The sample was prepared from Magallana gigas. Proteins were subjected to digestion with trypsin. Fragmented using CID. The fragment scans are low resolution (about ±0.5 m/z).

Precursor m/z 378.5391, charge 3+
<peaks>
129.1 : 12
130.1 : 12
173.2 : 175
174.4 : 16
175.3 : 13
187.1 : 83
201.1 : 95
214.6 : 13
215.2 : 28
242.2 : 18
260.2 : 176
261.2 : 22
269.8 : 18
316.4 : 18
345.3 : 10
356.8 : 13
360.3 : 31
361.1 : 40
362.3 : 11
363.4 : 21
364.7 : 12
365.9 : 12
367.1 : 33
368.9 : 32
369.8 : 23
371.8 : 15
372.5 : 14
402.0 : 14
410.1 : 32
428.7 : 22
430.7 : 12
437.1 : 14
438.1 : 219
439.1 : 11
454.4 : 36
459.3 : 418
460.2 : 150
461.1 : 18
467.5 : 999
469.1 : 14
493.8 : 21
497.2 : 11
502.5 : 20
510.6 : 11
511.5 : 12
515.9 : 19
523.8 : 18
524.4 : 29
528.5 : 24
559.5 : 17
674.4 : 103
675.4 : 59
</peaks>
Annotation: {"260.2": "y2 +LK", "410.1": "y7++", "467.5": "y8++ +D", "201.1": "b2 +SL", "438.1": "b8++", "428.7": "b8-H2O++", "173.2": "a2"}
Peptide: SLDSVEKDLK
How sure: confident
Lower-ranked matches: nothing close
Modifications: none; Theoretical neutral mass: 1132.5976 Da; Explained intensity: 53%; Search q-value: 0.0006; Neutral mass: 1132.595 Da; Order taken from the database: S1-L2, S4-D8, L9-K10